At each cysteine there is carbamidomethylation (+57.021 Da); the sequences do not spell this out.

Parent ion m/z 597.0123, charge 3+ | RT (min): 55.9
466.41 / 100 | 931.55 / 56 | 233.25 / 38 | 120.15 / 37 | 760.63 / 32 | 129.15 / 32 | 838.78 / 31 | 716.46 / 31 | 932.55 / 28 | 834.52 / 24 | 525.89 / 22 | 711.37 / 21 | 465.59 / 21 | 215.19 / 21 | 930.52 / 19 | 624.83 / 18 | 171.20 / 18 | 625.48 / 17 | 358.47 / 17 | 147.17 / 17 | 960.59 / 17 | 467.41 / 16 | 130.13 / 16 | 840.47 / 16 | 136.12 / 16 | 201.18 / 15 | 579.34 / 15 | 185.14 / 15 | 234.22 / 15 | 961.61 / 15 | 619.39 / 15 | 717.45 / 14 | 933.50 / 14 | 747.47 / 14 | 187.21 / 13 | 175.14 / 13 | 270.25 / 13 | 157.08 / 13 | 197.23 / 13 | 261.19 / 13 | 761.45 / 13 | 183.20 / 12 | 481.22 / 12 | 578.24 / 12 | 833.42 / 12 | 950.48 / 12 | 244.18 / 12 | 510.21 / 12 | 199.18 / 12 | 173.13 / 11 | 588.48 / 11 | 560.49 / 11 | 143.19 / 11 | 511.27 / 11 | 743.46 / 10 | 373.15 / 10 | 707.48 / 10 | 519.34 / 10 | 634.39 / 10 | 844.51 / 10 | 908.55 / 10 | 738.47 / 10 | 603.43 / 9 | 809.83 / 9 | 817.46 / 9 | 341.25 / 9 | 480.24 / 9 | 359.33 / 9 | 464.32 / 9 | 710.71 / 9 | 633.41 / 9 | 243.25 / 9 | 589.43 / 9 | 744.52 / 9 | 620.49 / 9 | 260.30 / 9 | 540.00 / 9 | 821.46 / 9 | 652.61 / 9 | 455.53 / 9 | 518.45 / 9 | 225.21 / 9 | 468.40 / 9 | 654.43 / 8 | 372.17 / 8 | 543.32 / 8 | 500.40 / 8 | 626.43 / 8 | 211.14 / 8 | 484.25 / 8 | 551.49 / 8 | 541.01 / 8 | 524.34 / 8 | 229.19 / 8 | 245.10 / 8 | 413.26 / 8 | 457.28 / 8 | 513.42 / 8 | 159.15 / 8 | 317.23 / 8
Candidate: LGVVGDPDKGLLDHILK - 0.99
PTMs: none; Formula: C81H137N21O24; Mass error: +0.3 ppm; Share of listed intensity explained: 14%; Cleavages seen: 8 of 16; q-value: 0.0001; Taxon: Exaiptasia diaphana
Marked peaks:
129.15,y(1)-H2O
143.19,a(2)
147.17,y(1)
171.20,b(2)
260.30,y(2)
270.25,b(3)
625.48,y(5)
626.43,y(5) isotope
738.47,y(6)
760.63,y(14)^2+
838.78,y(16)^2+
908.55,y(8)

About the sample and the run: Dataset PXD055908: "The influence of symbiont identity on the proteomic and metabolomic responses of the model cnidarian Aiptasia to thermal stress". Derived from Exaiptasia diaphana. Sample details: material: host tissue fraction (symbionts removed). For digestion, trypsin was used. Instrument: Orbitrap Fusion Lumos, HCD. The fragment scans are low resolution (about ±0.5 m/z).